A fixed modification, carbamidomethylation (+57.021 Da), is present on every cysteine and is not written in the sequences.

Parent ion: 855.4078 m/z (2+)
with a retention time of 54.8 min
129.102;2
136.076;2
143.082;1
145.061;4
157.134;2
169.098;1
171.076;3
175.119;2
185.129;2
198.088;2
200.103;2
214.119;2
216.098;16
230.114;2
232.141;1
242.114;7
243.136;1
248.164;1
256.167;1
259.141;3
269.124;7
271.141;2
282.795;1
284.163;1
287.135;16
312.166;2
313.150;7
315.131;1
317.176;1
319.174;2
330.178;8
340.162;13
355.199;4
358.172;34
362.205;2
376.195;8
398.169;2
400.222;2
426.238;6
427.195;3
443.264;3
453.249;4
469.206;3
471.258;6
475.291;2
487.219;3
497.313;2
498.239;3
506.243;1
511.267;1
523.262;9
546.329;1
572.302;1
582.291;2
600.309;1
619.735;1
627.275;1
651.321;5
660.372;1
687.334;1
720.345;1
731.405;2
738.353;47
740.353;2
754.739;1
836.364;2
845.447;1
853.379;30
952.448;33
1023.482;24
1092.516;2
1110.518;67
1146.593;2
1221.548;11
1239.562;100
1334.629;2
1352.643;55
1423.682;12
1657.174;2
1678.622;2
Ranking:
1. SGAAAIESAVDSQFGSGR, 0.99
PTMs: none
Monoisotopic mass: 1708.8016 Da
Precursor error: -0.3 ppm
Share of listed intensity explained: 87%
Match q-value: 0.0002
From protein: Small ribosomal subunit protein eS8 (RPS8A, Q59T44)
Protein positions: 153-170
Taxon: Candida albicans
Observed mass: 1708.801 Da
Order not shown by the fragments: S1-G2
Assignments: 143.082 = internal AA; 145.061 = b2+; 157.134 = internal AI-CO; 175.119 = y1+; 185.129 = internal AI; 198.088 = b3-H2O+; 200.103 = internal GAA; 214.119 = internal AAA; 216.098 = b3+; 232.141 = y2+; 243.136 = internal IE; 256.167 = internal AAI; 259.141 = a4+; 269.124 = b4-H2O+; 271.141 = internal GAAA; 287.135 = b4+; 319.174 = y3+; 330.178 = a5+; 340.162 = b5-H2O+; 358.172 = b5+; 376.195 = y4+; 443.264 = a6+; 453.249 = b6-H2O+; 471.258 = b6+; 523.262 = y5+; 582.291 = b7-H2O+; 651.321 = y6+; 687.334 = b8+; 720.345 = y7-H2O+; 738.353 = y7+; 740.353 = b9-H2O+; 853.379 = y8+; 952.448 = y9+; 1023.482 = y10+; 1092.516 = y11-H2O+; 1110.518 = y11+; 1221.548 = y12-H2O+; 1239.562 = y12+; 1334.629 = b14+; 1352.643 = y13+; 1423.682 = y14+

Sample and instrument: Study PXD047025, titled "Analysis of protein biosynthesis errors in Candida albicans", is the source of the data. Sampled organism(s): Candida albicans. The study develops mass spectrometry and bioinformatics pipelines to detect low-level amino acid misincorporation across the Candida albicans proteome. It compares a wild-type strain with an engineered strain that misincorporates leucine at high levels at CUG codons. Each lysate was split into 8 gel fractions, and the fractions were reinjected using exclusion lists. Experimental condition: strain: T0; genotype: wild type; material: cells; medium: YPD; time: exponential phase (OD 1.0-1.5). The proteins underwent trypsin digestion. The instrument was Q Exactive.